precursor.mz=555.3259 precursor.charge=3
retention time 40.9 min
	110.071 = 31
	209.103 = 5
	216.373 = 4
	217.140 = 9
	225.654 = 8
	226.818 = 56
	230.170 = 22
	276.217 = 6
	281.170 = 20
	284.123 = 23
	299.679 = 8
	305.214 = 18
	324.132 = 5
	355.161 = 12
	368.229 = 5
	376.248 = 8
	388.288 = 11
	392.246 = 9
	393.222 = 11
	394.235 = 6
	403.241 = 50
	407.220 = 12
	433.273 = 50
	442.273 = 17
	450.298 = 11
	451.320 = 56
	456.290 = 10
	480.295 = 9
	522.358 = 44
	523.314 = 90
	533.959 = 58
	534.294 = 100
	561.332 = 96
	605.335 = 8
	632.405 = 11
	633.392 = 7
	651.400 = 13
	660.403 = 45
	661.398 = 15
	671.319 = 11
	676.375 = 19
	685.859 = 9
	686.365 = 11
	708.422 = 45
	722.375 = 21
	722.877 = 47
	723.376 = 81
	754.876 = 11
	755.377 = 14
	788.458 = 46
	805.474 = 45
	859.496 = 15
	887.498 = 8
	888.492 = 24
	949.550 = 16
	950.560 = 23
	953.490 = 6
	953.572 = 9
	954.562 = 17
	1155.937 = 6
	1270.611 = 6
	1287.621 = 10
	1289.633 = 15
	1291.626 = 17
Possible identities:
1. (tmtpro)-QQVQAPGEAK(tmtpro) - 99%
PTMs: a TMTpro tag on the N-terminus and a TMTpro tag on K10 | Error: +0.5 ppm | Intensity explained: 39% | Cleavages seen: 9 of 9
Peak annotations: int PGE (284.12), intact tag (305.21), int APGE (355.16), y5-H2O^2 (394.24), y5^2 (403.24), b1 (433.27), y1 (451.32), y2 (522.36), b2 (561.33), a3 (632.41), y3-H2O (633.39), y3 (651.40), b3 (660.40), y4 (708.42), b4 (788.46), y5 (805.47), b5 (859.50)

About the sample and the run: Digestion protease: trypsin. Recorded on Orbitrap Fusion Lumos.